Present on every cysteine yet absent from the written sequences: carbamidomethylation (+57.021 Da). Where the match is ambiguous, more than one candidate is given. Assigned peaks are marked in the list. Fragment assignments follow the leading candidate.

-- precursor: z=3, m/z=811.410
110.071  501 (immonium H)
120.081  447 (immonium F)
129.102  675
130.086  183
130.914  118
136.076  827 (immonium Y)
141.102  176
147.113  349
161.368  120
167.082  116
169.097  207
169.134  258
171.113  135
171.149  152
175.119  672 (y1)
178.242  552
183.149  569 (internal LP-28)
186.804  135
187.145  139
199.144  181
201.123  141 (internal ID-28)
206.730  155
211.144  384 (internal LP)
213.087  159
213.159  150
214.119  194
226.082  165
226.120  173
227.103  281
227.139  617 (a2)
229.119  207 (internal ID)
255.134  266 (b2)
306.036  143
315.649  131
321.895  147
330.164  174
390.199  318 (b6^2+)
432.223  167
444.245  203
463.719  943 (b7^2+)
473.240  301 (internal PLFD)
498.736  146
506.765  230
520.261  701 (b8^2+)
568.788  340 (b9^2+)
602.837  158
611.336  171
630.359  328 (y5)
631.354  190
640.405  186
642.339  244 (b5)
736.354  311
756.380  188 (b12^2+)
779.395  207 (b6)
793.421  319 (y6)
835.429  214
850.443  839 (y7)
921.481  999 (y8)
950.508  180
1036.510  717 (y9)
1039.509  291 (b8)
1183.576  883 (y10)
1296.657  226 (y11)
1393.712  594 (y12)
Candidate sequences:
1. [Delta:H(2)C(2)]-DLLHHHM[Oxidation]LPLFDAGYINIDR, medium
Precursor neutral mass: 2431.208 Da

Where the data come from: The material is from Prevotella intermedia ATCC 25611 = DSM 20706. Sample conditions: strain: ATCC 25611; medium: brain-heart infusion and tryptic soy broth with hemin, vitamin K and cysteine; time: 24 h growth. The digest was prepared with trypsin. Instrument used: Orbitrap Fusion Lumos.